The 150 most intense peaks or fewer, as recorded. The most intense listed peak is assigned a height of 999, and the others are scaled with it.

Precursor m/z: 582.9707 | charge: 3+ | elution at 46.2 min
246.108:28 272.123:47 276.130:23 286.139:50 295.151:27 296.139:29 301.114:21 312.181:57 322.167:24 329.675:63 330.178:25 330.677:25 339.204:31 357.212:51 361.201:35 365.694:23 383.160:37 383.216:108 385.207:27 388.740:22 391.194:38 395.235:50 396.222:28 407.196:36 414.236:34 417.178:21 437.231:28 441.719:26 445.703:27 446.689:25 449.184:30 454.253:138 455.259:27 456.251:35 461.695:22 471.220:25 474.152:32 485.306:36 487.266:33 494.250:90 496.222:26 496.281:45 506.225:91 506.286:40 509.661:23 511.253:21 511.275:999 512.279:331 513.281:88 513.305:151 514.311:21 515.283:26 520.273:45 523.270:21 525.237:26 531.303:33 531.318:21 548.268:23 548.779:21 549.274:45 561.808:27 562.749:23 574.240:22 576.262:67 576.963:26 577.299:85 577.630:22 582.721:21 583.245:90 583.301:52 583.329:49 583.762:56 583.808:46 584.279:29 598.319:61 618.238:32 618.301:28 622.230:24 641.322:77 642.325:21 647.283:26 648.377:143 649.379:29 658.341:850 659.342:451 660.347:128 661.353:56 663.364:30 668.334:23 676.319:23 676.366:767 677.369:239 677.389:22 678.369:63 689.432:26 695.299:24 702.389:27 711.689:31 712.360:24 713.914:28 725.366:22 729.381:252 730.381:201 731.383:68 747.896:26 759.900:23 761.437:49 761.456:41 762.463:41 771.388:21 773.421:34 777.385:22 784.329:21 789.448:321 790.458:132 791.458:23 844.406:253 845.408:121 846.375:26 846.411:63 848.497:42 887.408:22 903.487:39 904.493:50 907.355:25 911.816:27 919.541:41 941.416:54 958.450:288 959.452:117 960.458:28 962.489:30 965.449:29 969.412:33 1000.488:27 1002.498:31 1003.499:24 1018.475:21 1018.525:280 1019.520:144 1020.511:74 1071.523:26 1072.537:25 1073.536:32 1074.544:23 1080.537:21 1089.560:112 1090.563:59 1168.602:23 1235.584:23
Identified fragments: 312.181 (y2+ +HR), 383.216 (y3+ +A), 454.253 (y4+ +A), 511.275 (y5+ +G), 658.341 (y6+ +F), 329.675 (y6++), 729.381 (y7+ +A), 844.406 (y8+ +D), 958.450 (y9+ +N), 1071.523 (y10+ +I), 414.236 (b4+), 513.305 (b5+ +V), 676.366 (b6+ +Y), 789.448 (b7+ +I), 395.235 (b7++), 903.487 (b8+ +N), 1018.525 (b9+ +D), 1089.560 (b10+ +A), 295.151 (y2-NH3+), 437.231 (y4-NH3+), 494.250 (y5-NH3+), 641.322 (y6-NH3+), 712.360 (y7-NH3+), 941.416 (y9-NH3+), 471.220 (y9-NH3++), 396.222 (b4-H2O+), 496.281 (b5-NH3+), 485.306 (a5+), 648.377 (a6+), 761.456 (a7+), 576.963 (prec-H2O+++), 577.299 (prec-NH3+++), 272.123 (internal GDV), 286.139 (internal LGD), 301.114 (internal NDA), 385.207 (internal LGDV), 506.225 (internal YIND), 330.178 (y6++ isotope), 455.259 (y4+ isotope), 512.279 (y5+ isotope), 513.281 (y5+ 2nd isotope), 514.311 (b5+ isotope), 577.630 (prec-NH3+++ isotope), 642.325 (y6-NH3+ isotope), 649.379 (a6+ isotope), 659.342 (y6+ isotope), 660.347 (y6+ 2nd isotope), 661.353 (y6+ 3rd isotope), 677.369 (b6+ isotope), 678.369 (b6+ 2nd isotope), 730.381 (y7+ isotope), 731.383 (y7+ 2nd isotope), 762.463 (a7+ isotope), 845.408 (y8+ isotope), 846.411 (y8+ 2nd isotope), 959.452 (y9+ isotope), 960.458 (y9+ 2nd isotope), 1019.520 (b9+ isotope), 1090.563 (b10+ isotope)
Proposed peptide: KLGDVYINDAFGAAHR - 98%
PTMs: none | Chemical formula: C78H119N23O23 | Error: +3.1 ppm | Bonds covered: 11 of 15 | Neutral mass: 1745.890 Da | Stretches of unproven order: K1-D4, H15-R16

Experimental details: The sample derives from Adineta vaga. Sample details: material: whole animal soluble protein extract. The peptides come from proteins digested with trypsin. Run on timsTOF Pro.